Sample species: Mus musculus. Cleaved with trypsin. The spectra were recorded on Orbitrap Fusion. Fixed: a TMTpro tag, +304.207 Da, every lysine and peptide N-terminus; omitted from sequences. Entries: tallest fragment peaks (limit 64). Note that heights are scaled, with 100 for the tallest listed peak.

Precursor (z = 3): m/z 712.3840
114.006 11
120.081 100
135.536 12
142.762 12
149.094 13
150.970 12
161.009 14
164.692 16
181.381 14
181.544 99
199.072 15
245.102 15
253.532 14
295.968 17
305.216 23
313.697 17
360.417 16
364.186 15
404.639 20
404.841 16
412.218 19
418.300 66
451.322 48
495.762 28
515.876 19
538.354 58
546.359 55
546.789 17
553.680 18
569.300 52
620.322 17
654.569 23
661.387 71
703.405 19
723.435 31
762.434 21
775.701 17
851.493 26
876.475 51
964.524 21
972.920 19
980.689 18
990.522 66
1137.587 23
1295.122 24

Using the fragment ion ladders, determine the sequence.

The 3+ precursor ion, m/z 712.3840, has neutral mass 2134.130 Da.

y ions, from the C-terminus, starting at water plus a proton (19.018):
y1 451.322: +432.304 = K(+304.21)
y2 538.354: +87.032 = S
y4 723.435: +185.081 = tentatively A + N, or G + Q, order unknown
y ion 851.493: +128.058 = tentatively Q, or A + G, order unknown
Remainder from the last y ion to MH+: 1283.64 = an open gap

b ladder from the N-terminus, baseline proton = 1.007:
b1 418.300: +417.293 = L/I with the terminal +304.21
b2 546.359: +128.059 = Q
b3 661.387: +115.028 = D
b4 762.434: +101.047 = T
b5 876.475: +114.041 = N
b6 990.522: +114.047 = N
b7 1137.587: +147.065 = F

Given the precursor mass, the b ion at 1137.587 and the y ion at 851.493 break bonds that are 147.06 apart: F

Partial sequence: LQDTNNFF<gap 128.058><gap 185.081>SK. I and L are not distinguished.

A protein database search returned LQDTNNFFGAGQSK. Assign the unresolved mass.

GA accounts for the 128.058 gap (calc. 128.059).
GQ accounts for the 185.081 gap (calc. 185.080).
The whole peptide comes to 2134.130 Da, against 2134.130 measured.

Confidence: 0.99
Peak identities:
mz,ion
451.32,y1
538.35,y2
723.44,y4
851.49,y6
418.30,b1
546.36,b2
661.39,b3
762.43,b4
876.48,b5
990.52,b6
1137.59,b7
120.08,immonium F
305.22,tag ion